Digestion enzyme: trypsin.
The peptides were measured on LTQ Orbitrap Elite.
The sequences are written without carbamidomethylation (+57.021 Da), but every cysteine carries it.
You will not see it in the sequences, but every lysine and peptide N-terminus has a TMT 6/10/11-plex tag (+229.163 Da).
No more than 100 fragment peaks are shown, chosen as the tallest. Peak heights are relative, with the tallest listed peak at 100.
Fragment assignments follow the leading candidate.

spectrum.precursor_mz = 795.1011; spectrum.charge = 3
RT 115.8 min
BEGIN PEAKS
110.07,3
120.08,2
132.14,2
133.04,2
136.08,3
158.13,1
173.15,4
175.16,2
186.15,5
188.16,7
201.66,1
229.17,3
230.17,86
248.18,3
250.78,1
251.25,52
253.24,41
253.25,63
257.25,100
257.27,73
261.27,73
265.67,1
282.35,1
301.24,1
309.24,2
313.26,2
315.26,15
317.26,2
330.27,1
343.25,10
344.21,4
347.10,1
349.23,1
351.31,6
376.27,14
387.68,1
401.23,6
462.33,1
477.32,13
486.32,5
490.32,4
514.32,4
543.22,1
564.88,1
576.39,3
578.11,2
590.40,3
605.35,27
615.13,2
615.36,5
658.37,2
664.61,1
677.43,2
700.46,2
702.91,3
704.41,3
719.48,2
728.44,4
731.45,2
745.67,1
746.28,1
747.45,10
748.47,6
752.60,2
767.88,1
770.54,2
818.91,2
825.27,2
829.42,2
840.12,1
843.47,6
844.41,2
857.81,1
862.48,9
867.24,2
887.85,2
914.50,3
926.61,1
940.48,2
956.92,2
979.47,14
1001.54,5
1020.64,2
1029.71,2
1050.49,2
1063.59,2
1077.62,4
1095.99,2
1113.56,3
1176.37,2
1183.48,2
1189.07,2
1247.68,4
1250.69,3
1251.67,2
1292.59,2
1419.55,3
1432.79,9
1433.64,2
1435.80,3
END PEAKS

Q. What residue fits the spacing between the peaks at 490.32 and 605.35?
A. For a gap of 115.03, the match is aspartate (D), with residue mass 115.03.

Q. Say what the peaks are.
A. y1 376.27, y2 477.32, y3 576.39, y5 747.45, y6 862.48, y9^2 702.91, b1 343.25, b2 490.32, b3 605.35, b4 704.41, b6 979.47, b7 1050.49, b10^2 818.91, a1 315.26, a2 462.33, Imm-F 120.08, Imm-C(cam) 133.04, tag ion 230.17

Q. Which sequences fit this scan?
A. IFDVCDANKDGNVTK
ID confidence: 99%
Likely co-fragmented peptide: NGITIDASITK (2+), giving b2 401.23, b3 514.32, y3 590.40, b4 615.36, y4 677.43, b5 728.44, y5 748.47, b6 843.47, b7 914.50, b8 1001.54